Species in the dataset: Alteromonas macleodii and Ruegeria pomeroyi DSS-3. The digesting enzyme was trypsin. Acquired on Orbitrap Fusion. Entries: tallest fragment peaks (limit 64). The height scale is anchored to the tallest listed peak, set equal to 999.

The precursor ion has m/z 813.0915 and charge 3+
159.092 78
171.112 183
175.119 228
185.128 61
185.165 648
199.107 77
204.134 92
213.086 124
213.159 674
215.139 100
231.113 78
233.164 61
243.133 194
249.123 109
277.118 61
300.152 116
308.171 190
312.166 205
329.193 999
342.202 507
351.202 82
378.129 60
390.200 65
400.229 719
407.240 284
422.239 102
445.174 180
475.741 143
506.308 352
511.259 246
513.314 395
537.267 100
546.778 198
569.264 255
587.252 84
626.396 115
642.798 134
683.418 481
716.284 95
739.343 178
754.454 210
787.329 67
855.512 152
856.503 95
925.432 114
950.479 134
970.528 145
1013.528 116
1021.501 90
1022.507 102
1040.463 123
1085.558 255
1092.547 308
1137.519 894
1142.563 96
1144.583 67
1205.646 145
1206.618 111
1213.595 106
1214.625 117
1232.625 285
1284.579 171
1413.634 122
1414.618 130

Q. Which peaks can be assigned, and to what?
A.
- y1, 175.119
- y3, 329.193
- y4, 400.229
- y5, 513.314
- y6, 626.396
- y7, 683.418
- y8, 754.454
- y10, 970.528
- y11, 1085.558
- y12, 1232.625
- b2, 171.112
- b3, 308.171
- b4, 407.240
- b5, 506.308
- b9, 950.479
- b9^2, 475.741
- b10^2, 511.259
- b11, 1092.547
- b11^2, 546.778
- y3-17, 312.166
- y12-18, 1214.625
- AL internal, 185.128
- PT internal, 199.107
- FDD internal, 378.129
- PTMD internal, 445.174
- PTMDAA internal, 587.252

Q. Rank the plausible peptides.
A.
#1 GIHVVPTMDAALFDDTAGLLAPGR (confidence 0.99)

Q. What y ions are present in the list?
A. y1, y3, y4, y5, y6, y7, y8, y10, y11 and y12.

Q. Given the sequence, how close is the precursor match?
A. Calculation gives m/z 813.0897, hence an error of +2.3 ppm.

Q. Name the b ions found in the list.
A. b2, b3, b4, b5, b9, b10 and b11.